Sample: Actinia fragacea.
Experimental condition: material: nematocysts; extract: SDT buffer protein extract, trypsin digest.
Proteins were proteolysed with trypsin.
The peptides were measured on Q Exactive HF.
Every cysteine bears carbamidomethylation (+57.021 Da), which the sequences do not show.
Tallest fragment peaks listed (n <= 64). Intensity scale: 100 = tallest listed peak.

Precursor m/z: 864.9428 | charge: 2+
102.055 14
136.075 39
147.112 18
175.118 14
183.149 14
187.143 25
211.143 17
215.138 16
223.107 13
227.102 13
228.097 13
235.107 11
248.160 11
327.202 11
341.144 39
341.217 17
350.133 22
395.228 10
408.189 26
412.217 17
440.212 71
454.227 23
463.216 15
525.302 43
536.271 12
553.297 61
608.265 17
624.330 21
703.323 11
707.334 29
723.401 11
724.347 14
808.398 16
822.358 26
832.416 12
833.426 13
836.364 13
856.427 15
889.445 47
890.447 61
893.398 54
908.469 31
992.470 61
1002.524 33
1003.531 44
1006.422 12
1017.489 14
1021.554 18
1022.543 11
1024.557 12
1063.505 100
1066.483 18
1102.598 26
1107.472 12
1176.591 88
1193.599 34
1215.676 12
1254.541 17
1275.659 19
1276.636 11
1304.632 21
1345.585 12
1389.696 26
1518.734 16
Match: IPENVIAVADVAECTK (99%)
Calculated mass: 1727.8764 Da
Precursor mass error: -3.1 ppm
Share of listed intensity explained: 55%
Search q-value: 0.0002
Source protein: Glycerol-3-phosphate dehydrogenase [NAD(+)] (LOC116306002, A0A6P8IWV4)
Observed mass: 1727.871 Da
Annotated peaks:
102.055 → immonium E
147.112 → y1
183.149 → a2
211.143 → b2
227.102 → int(PE)
248.160 → y2
327.202 → int(NVI)
341.144 → int(PEN)
408.189 → y3
440.212 → int(PENV)
454.227 → b4
525.302 → a5
536.271 → b5-NH3
553.297 → b5
608.265 → y5
624.330 → int(PENVIA)
707.334 → y6
808.398 → y15(2+)
822.358 → y7
856.427 → parent-NH3(2+)
893.398 → y8
992.470 → y9
1022.543 → b10
1063.505 → y10
1176.591 → y11
1275.659 → y12
1389.696 → y13
1518.734 → y14